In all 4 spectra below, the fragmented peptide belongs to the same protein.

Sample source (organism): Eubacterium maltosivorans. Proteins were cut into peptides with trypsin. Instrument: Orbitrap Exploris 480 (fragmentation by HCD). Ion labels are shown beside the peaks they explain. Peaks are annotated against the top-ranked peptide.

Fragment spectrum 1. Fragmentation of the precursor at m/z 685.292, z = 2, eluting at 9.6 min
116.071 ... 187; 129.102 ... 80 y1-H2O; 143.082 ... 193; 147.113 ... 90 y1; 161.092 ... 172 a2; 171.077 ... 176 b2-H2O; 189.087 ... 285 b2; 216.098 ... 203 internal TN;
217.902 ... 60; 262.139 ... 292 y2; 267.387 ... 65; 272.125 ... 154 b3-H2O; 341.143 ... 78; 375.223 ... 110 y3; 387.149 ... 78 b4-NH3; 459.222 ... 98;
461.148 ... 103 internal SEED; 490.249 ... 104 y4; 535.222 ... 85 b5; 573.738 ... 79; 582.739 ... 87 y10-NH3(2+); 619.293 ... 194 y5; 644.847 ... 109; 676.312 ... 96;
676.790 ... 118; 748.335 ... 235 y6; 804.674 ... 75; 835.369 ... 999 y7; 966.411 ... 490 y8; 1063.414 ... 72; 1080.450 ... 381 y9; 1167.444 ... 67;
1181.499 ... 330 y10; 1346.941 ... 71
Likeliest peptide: STTNMSEEDIDK (almost certain)

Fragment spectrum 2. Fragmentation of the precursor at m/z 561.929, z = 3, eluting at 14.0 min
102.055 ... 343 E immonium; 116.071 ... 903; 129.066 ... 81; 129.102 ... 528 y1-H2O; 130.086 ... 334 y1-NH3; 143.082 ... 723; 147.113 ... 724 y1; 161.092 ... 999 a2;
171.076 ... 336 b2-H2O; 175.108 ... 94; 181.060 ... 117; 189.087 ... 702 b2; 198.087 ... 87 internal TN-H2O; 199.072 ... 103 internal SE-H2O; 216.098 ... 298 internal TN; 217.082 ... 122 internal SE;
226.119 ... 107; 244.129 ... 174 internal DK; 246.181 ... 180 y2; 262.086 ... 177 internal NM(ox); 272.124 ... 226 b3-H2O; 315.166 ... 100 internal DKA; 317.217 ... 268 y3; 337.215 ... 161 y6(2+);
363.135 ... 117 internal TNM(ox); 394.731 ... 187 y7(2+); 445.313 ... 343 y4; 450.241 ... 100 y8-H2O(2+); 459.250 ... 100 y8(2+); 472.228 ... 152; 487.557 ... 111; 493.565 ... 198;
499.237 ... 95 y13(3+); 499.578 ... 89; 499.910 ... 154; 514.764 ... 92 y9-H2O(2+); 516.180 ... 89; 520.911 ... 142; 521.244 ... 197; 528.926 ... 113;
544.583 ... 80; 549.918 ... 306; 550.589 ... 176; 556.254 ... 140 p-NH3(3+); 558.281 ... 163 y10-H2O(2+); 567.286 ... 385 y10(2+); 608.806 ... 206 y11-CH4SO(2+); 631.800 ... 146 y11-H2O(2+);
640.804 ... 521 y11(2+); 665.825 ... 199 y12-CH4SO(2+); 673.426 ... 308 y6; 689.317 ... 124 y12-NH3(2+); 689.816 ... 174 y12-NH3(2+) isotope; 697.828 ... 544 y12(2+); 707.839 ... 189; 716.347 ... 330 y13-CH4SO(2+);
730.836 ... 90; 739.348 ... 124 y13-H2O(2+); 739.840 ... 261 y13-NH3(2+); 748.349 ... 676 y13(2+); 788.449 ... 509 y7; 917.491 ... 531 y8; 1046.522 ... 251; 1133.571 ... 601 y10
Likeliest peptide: STTNM(ox)SEEDIDKAVK (almost certain)

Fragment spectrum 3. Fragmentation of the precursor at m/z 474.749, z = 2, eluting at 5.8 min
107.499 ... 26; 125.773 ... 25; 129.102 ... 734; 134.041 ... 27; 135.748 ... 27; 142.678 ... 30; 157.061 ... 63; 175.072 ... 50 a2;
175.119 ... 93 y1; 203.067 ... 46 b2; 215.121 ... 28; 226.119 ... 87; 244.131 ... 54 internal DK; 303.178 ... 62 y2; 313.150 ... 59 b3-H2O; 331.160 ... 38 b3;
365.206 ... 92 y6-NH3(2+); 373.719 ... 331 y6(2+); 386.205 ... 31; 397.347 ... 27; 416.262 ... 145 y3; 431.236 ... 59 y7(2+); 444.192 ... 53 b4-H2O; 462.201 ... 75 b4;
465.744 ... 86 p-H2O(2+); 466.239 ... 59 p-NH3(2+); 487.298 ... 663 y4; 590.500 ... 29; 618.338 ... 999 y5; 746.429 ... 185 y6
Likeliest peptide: SDKMALQR (almost certain)

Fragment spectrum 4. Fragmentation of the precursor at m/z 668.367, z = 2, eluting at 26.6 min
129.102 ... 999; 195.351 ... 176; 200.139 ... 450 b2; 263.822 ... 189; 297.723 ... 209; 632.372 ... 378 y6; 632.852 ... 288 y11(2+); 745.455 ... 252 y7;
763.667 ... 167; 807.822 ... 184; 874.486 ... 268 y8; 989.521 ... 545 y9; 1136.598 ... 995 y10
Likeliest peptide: AKFDELTSGLVR (almost certain)

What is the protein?
Chaperone protein DnaK (dnaK, A0A4P9CEY8).

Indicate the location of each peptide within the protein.
SDKMALQR (227-234), AKFDELTSGLVR (276-287), STTNMSEEDIDK (476-487), STTNMSEEDIDKAVK (476-490).

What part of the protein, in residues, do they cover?
The sequence coverage is 35 of 611 residues, equal to 6%.